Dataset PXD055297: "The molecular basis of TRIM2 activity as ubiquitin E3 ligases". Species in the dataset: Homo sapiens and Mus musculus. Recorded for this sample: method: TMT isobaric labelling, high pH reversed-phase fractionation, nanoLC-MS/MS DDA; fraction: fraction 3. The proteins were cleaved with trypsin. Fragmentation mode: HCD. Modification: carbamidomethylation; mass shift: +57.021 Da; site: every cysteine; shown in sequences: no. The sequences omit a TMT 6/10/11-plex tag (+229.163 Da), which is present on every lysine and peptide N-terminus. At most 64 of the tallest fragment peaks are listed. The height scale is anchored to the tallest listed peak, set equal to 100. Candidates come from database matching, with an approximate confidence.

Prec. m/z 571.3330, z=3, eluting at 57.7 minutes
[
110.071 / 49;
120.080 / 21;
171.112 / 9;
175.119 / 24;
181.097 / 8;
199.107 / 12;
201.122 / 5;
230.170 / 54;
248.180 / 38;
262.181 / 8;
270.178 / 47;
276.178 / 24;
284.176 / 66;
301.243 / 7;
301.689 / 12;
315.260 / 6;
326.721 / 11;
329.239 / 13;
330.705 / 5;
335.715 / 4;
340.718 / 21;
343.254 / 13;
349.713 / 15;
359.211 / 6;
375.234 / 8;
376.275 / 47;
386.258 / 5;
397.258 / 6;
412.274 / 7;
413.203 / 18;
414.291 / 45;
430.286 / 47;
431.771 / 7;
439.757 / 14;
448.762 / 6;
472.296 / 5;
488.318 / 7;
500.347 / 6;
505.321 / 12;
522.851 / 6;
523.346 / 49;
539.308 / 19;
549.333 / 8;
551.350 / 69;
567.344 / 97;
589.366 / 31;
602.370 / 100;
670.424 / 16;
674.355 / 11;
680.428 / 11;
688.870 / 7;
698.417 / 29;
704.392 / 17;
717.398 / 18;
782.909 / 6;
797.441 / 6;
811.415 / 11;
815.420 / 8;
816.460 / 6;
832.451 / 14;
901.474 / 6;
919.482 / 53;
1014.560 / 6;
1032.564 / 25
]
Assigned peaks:
| m/z | ion |
|---|---|
| 175.119 | y1 |
| 375.234 | y3 |
| 488.318 | y4 |
| 589.366 | y5 |
| 704.392 | y6 |
| 832.451 | y7 |
| 919.482 | y8 |
| 1032.564 | y9 |
| 329.239 | b1 |
| 430.286 | b2 |
| 567.344 | b3 |
| 284.176 | b3(2+) |
| 680.428 | b4 |
| 340.718 | b4(2+) |
| 397.258 | b5(2+) |
| 815.420 | y7-NH3 |
| 901.474 | y8-H2O |
| 1014.560 | y9-H2O |
| 412.274 | b2-H2O |
| 549.333 | b3-H2O |
| 431.771 | b6-H2O(2+) |
| 301.243 | a1 |
| 110.071 | imm. H |
| 230.170 | whole tag |
Best candidate: VTHLLSQDTLTVR 99%
Molecular formula: C72[13C]4H131N20[15N]O23 | Monoisotopic mass: 1710.9831 Da | Explained intensity: 44% | Bond coverage: 11 of 12 | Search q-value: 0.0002 | Protein match: Kelch-like protein 7 (Klhl7, Q8BUL5) | Location: 190-202 | Precursor neutral mass: 1710.977 Da | Residues the ladder does not order: T11-V12